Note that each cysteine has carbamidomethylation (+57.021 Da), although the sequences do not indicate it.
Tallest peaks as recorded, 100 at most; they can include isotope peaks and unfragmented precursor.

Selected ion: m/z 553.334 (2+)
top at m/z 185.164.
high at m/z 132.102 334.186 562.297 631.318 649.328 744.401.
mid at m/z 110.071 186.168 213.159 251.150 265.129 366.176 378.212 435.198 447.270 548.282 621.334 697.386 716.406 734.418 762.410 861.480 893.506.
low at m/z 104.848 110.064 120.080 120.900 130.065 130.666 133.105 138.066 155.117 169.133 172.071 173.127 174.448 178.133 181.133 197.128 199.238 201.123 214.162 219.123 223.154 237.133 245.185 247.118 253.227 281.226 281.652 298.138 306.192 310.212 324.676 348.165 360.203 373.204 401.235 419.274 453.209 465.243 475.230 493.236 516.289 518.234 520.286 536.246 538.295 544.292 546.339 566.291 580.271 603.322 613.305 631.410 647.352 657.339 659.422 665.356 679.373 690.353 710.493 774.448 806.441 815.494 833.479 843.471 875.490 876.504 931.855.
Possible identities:
1. LVPVHLDSIL - 99%
Modified residues: none
Molecular formula: C52H88N12O14
Calculated monoisotopic mass: 1104.6543 Da
Bond coverage: 8 of 9
Protein match: Ribonuclease K6 (RNASE6, Q93091)
Residues: 141-150
Order not fixed by the main ion series: L1-V2
Labelled peaks: 132.102 [y1]; 245.185 [y2]; 697.386 [y6]; 893.506 [y8]; 213.159 [b2]; 310.212 [b3]; 546.339 [b5]; 659.422 [b6]; 774.448 [b7]; 861.480 [b8]; 679.373 [y6-H2O]; 875.490 [y8-H2O]; 843.471 [b8-H2O]; 185.164 [a2]; 833.479 [a8]; 334.186 [internal PVH]; 366.176 [internal HLD]; 447.270 [internal PVHL]; 453.209 [internal HLDS]; 465.243 [internal VHLD]; 562.297 [internal PVHLD]; 649.328 [internal PVHLDS]; 110.071 [imm. H]; 133.105 [y1 isotope]; 186.168 [a2 isotope]; 214.162 [b2 isotope]

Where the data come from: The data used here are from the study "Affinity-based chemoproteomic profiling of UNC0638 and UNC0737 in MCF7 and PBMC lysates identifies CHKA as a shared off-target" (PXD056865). Derived from Homo sapiens. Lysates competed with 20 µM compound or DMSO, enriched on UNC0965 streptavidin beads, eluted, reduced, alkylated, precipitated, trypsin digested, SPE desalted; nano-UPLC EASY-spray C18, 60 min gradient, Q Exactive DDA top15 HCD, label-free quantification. Recorded for this sample: strain: peripheral blood mononuclear cells; material: whole cell lysate; extract: affinity pull-down on immobilised UNC0965 (biotinylated UNC0638). Digestion was done with trypsin. The peptides were measured on Q Exactive. These are deconvoluted peaks, so an ion of higher charge, the precursor included, can appear at its 1+ m/z.